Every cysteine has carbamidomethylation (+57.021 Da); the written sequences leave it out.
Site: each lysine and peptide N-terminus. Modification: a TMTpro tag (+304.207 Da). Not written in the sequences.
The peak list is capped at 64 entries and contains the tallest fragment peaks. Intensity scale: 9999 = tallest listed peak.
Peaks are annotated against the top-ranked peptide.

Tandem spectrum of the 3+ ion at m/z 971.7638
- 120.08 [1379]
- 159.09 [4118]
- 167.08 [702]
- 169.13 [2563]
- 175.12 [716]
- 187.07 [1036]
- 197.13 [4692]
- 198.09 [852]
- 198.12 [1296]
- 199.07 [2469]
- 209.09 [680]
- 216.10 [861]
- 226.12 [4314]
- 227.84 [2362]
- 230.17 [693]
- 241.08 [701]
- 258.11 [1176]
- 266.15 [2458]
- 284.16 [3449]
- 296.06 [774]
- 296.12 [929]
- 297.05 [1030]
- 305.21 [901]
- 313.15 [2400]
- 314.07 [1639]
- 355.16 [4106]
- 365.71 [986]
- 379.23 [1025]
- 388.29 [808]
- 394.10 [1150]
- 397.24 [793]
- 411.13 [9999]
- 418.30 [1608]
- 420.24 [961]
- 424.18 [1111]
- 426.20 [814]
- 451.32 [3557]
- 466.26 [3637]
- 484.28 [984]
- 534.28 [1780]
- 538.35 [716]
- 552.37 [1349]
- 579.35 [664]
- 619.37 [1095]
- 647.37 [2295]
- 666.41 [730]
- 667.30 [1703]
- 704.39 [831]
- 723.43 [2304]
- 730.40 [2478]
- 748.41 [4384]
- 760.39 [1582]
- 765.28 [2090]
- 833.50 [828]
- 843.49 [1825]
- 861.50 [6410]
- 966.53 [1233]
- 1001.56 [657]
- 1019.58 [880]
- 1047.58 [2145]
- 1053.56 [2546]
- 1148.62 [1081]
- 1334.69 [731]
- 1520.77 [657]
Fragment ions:
- y2, 314.07
- y3, 411.13
- y6, 765.28
- b1, 420.24
- b2, 534.28
- b3, 647.37
- b4, 748.41
- b5, 861.50
- b6, 1047.58
- b7, 1148.62
- b9, 1334.69
- y2-H3PO4, 216.10
- y2-H2O, 296.06
- y2-NH3, 297.05
- y3-H3PO4, 313.15
- y3-NH3, 394.10
- y6-H3PO4, 667.30
- b4-H2O, 730.40
- b5-H2O, 843.49
- a3, 619.37
- a5, 833.50
- a6, 1019.58
- internal-AD, 187.07
- internal-PQ-CO, 198.12
- internal-PQ, 226.12
- internal-QE, 258.11
- internal-PQE, 355.16
- internal-EAPQ, 426.20
- immonium W, 159.09
- cleaved tag, 305.21
First choice: DNLTLWTADNAGEEGGEAPQEPQS[Phospho]
Confidence: very likely, 90%
Modified residues: phosphorylation on S24; Elemental formula: C113[13C]7H183N30[15N]2O50P; Precursor error: +0.7 ppm; Explained intensity: 56%; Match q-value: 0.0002; Protein match: 14-3-3 protein sigma (SFN, P31947); Residues: 225-248; Protein's organism: Homo sapiens; Precursor neutral mass: 2912.270 Da

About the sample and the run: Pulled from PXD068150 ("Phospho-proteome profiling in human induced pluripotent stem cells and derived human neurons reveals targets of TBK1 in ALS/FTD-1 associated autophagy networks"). Organism of origin: Homo sapiens. Experimental condition: method: TMTpro 18-plex, Orbitrap HCD MS2. Protein digestion was performed with trypsin. Frag. method: HCD.